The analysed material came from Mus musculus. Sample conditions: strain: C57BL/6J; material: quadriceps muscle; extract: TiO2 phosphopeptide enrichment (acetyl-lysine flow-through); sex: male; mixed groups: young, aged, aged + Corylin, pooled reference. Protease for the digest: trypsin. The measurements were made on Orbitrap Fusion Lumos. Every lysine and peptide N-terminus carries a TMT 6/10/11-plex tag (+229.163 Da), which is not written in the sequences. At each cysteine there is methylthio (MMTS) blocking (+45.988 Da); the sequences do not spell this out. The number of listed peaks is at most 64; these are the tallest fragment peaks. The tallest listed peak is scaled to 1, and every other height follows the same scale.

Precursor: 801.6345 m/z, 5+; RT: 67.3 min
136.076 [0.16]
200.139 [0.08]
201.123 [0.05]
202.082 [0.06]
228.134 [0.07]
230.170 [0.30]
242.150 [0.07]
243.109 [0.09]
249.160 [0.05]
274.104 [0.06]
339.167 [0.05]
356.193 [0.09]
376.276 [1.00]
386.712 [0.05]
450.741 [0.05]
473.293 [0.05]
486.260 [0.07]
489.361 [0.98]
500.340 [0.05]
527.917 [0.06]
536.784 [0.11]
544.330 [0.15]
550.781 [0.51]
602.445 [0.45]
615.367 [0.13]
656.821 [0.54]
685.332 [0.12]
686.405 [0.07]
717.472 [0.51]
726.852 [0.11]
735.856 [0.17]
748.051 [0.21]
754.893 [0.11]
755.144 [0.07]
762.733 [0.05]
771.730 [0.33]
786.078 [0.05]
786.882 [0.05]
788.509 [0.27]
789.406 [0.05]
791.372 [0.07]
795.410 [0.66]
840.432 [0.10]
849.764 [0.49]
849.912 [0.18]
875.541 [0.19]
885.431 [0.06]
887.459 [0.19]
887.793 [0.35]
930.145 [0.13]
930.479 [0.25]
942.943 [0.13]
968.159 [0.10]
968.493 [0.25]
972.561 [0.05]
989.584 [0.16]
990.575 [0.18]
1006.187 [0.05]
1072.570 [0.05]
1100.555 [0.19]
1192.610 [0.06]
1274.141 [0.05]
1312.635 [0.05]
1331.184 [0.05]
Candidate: QREEQAEPDGTEVADKAAYLQNLNSADLLK
Est. probability: 90%
Mods: only the fixed ones | Explained intensity: 90% | Backbone bonds with an ion: 24 of 29 | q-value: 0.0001 | From protein: Myosin-1 (Myh1, Q5SX40) | Location: 371-400 | Protein's organism: Mus musculus | Neutral mass: 4003.136 Da | Stretches of unproven order: Q1-E4, P8-D9, E12-V13
Interpreted peaks:
136.076: Imm-Y
200.139: internal NL-CO
202.082: internal NS
228.134: internal NL
230.170: cleaved tag
242.150: internal LQ
243.109: internal QN
274.104: internal DGT
356.193: internal LQN
376.276: y1
386.712: b4 2+
450.741: b5 2+
473.293: internal DK
486.260: b6 2+
489.361: y2
500.340: internal KAA
544.330: internal ADK
550.781: b7 2+
602.445: y3
615.367: internal ADKA
656.821: b9 2+
685.332: b10 2+
717.472: y4
726.852: b11-H2O 2+
735.856: b11 2+
748.051: b16 3+
771.730: b17 3+
788.509: y5
791.372: b12-H2O 2+
795.410: b18 3+
849.764: b19 3+
849.912: b13 2+
875.541: y6
885.431: b14 2+
887.459: b20 3+
887.793: b20 3+ isotope
930.145: b21 3+
930.479: b21 3+ isotope
942.943: b15 2+
968.159: b22 3+
968.493: b22 3+ isotope
972.561: y7-NH3
989.584: y7
1100.555: b7
1192.610: b18 2+
1274.141: b19 2+
1312.635: b9